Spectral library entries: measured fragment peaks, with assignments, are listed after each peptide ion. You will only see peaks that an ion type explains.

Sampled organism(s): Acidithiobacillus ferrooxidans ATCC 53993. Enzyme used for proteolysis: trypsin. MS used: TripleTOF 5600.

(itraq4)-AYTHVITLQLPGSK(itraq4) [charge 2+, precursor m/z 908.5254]
```text
(532.3219,100.0) y4
(716.3705,61.4) b5
(617.3140,57.9) b4
(645.3954,57.0) y5
(599.3116,31.7) b4-H2O
(480.2551,30.7) b3
(589.3198,28.0) a4
(1100.6591,28.0) y9
(987.5842,24.9) y8
(886.5600,24.9) y7
(291.2175,24.5) y1
(462.2491,23.0) b3-H2O
(930.5287,21.8) b7
(1284.7272,21.8) b10
(899.5359,19.9) precursor-H2O²⁺
(1199.7255,19.6) y10
(145.1084,15.6) tag ion
(379.2144,15.1) b2
```
Probability: 99%